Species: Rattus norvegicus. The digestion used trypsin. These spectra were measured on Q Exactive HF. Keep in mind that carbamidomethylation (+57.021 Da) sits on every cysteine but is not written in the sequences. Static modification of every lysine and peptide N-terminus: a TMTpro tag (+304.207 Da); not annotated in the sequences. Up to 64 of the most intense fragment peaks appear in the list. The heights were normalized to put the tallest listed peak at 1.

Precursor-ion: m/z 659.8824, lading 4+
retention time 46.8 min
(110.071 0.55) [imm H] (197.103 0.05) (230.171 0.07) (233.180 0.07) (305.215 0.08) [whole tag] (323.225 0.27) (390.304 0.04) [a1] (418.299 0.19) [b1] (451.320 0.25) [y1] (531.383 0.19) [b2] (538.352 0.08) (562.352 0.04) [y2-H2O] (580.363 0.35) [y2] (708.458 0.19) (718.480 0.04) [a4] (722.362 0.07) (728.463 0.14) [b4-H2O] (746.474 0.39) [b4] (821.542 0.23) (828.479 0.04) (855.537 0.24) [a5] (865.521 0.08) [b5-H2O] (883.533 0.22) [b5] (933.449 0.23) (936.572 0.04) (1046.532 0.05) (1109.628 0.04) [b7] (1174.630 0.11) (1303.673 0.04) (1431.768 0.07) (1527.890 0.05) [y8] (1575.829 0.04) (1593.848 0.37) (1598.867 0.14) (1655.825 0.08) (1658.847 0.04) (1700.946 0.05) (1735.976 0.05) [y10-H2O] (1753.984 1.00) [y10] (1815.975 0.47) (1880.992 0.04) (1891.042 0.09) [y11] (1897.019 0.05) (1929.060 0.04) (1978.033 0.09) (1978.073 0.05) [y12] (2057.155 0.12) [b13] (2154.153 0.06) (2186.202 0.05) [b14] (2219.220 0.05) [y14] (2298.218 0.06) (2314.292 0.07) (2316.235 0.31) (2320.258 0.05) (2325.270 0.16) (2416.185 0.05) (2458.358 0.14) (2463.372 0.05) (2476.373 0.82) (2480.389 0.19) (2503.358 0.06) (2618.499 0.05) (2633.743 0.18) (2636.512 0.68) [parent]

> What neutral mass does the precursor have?
The expression (m/z − 1.00728) × 4 evaluates to 2635.500 Da.

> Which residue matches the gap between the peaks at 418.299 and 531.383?
Subtraction gives 113.084, which matches the residue mass of leucine or isoleucine (L/I) (113.084).

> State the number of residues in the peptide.
15 amino acid residues.

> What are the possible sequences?
LIQSHPESAEDLKEK
Chance of being right: 99%
Next best: none in contention

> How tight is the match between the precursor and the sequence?
Calculation gives m/z 659.8823, hence an error of +0.1 ppm.

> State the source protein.
Spectrin alpha chain, non-erythrocytic 1 (Sptan1, P16086), residues 1299 to 1313 (shared; other genes: 2).

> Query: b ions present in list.
b1, b2, b4, b5, b7, b13 and b14.

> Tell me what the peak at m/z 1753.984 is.
The ion y10 accounts for m/z 1753.984: the last 10 residues (PESAEDLKEK), charge 1+.